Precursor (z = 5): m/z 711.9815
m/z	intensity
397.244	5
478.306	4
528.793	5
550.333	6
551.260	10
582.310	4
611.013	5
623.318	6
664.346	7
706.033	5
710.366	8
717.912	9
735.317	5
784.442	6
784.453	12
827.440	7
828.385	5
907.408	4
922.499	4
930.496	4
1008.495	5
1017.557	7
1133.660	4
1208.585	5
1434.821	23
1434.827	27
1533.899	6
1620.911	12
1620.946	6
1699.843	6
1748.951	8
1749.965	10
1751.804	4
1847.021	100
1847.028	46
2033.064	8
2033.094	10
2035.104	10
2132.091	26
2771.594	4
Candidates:
#1 ISVPVPNNTTSVNLSWPESVTSLIVHPHVYLR (highly likely, 90%)
Mods: none | Monoisotopic mass: 3554.8886 Da | Precursor mass error: -4.9 ppm | Explained intensity: 46% | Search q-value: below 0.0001 | Protein's organism: Chryseobacterium nematophagum | Observed mass: 3554.871 Da
Fragment assignments:
397.244	5	b4
478.306	4	b5-18
528.793	5	unassigned
550.333	6	y4
551.260	10	unassigned
582.310	4	unassigned
611.013	5	unassigned
623.318	6	internal PVPNNT
664.346	7	unassigned
706.033	5	unassigned
710.366	8	unassigned
717.912	9	y12^2+
735.317	5	unassigned
784.442	6	y6
784.453	12	unassigned
827.440	7	unassigned
828.385	5	unassigned
907.408	4	unassigned
922.499	4	b9
930.496	4	unassigned
1008.495	5	unassigned
1017.557	7	unassigned
1133.660	4	y9
1208.585	5	unassigned
1434.821	23	y12
1434.827	27	unassigned
1533.899	6	y13
1620.911	12	y14
1620.946	6	unassigned
1699.843	6	unassigned
1748.951	8	unassigned
1749.965	10	y15
1751.804	4	unassigned
1847.021	100	y16
1847.028	46	unassigned
2033.064	8	unassigned
2033.094	10	y17
2035.104	10	unassigned
2132.091	26	unassigned
2771.594	4	unassigned

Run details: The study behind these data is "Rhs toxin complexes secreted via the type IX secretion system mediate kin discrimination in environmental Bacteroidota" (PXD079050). The sample analysed here came from Chryseobacterium nematophagum. The sample: material: culture supernatant (secreted proteins); genotype: wild type; time: overnight culture; extract: TCA precipitation. The proteins were cleaved with trypsin. The mass spectrometer used for acquisition was timsTOF HT.